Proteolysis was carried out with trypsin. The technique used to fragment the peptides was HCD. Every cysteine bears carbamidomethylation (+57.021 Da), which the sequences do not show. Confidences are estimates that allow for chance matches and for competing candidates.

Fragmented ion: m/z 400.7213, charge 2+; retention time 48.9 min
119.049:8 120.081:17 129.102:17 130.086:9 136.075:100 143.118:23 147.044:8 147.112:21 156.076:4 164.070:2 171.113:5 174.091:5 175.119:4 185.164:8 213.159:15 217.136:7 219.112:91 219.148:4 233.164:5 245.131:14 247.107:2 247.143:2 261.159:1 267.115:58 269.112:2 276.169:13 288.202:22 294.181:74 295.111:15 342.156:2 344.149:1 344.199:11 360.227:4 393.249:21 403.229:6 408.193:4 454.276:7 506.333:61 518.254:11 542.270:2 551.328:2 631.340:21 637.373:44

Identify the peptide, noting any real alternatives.
YMLVFK
Confidence: 99%

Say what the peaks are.
y1 = 147.11, y2 = 294.18, y3 = 393.25, y4 = 506.33, y5 = 637.37, b2 = 295.11, b3 = 408.19, y1-H2O = 129.10, y1-NH3 = 130.09, y2-H2O = 276.17, a2 = 267.12, int(LV-CO) = 185.16, int(LV) = 213.16, int(ML-CO) = 217.14, int(VF-CO) = 219.15, int(ML) = 245.13, int(VF) = 247.14, int(MLV) = 344.20, int(LVF) = 360.23, Imm-F = 120.08, Imm-Y = 136.08

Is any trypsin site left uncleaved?
The peptide contains none.

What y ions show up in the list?
y1, y2, y3, y4 and y5.

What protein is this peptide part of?
Exostosin-1 (EXT1, Q16394), residues 262 to 267.

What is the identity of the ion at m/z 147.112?
That peak, m/z 147.112, is y1: the last residue (K), charge 1+.